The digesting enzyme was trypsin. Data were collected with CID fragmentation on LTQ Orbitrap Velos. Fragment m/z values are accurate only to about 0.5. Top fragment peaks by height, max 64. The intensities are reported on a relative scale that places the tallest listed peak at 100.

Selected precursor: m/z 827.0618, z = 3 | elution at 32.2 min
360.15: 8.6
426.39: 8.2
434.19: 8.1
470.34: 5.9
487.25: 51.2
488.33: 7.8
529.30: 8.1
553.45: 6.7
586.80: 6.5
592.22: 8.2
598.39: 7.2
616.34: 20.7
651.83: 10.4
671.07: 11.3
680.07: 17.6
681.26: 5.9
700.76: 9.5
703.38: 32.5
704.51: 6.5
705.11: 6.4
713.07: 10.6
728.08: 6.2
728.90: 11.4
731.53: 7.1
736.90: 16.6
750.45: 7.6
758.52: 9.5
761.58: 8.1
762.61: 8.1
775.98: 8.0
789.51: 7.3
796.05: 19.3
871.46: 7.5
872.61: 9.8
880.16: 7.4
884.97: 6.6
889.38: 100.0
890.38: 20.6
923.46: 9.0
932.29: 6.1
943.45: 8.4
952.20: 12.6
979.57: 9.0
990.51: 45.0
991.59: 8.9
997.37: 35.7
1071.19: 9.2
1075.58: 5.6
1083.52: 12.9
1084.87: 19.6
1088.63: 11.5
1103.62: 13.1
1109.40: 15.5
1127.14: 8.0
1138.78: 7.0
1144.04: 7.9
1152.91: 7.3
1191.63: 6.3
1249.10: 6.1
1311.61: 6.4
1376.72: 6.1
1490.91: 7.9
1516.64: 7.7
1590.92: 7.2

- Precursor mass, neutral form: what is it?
  2478.164 Da, from (m/z − 1.00728) × 3.

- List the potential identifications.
  LISSQGC(+57.02)KVDNSSLTGESEPQSR
Estimated confidence: secure, 99%
Lower-ranked matches: n/a

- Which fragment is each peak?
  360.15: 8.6 unknown
426.39: 8.2 unknown
434.19: 8.1 unknown
470.34: 5.9 y4-NH3
487.25: 51.2 y4
488.33: 7.8 y4 13C
529.30: 8.1 b5
553.45: 6.7 unknown
586.80: 6.5 y11-H2O++
592.22: 8.2 unknown
598.39: 7.2 y5-H2O
616.34: 20.7 y5
651.83: 10.4 unknown
671.07: 11.3 unknown
680.07: 17.6 b13-H2O++
681.26: 5.9 unknown
700.76: 9.5 unknown
703.38: 32.5 y6
704.51: 6.5 y6 13C
705.11: 6.4 unknown
713.07: 10.6 unknown
728.08: 6.2 unknown
728.90: 11.4 unknown
731.53: 7.1 unknown
736.90: 16.6 unknown
750.45: 7.6 unknown
758.52: 9.5 unknown
761.58: 8.1 unknown
762.61: 8.1 unknown
775.98: 8.0 unknown
789.51: 7.3 y22+++
796.05: 19.3 b15++
871.46: 7.5 y8-H2O
872.61: 9.8 unknown
880.16: 7.4 unknown
884.97: 6.6 unknown
889.38: 100.0 y8
890.38: 20.6 y8 13C
923.46: 9.0 b18-H2O++
932.29: 6.1 unknown
943.45: 8.4 unknown
952.20: 12.6 unknown
979.57: 9.0 unknown
990.51: 45.0 y9
991.59: 8.9 y9 13C
997.37: 35.7 b19++
1071.19: 9.2 unknown
1075.58: 5.6 unknown
1083.52: 12.9 y20++
1084.87: 19.6 unknown
1088.63: 11.5 b10
1103.62: 13.1 y10
1109.40: 15.5 b21++
1127.14: 8.0 y21++
1138.78: 7.0 unknown
1144.04: 7.9 b22-H2O++
1152.91: 7.3 unknown
1191.63: 6.3 unknown
1249.10: 6.1 unknown
1311.61: 6.4 unknown
1376.72: 6.1 b13
1490.91: 7.9 unknown
1516.64: 7.7 unknown
1590.92: 7.2 b15

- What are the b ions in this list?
  b5, b10, b13, b15, b19 and b21.

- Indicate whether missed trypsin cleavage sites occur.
  The count is 1, after K8.

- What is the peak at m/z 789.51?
  m/z: 789.51 | Ion: y22+++ | Description: the last 22 residues (ISSQGCKVDNSSLTGESEPQSR), charge 3+

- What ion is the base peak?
  The ion y8 gives the peak at m/z 889.38; it corresponds to the last 8 residues (GESEPQSR), charge 1+.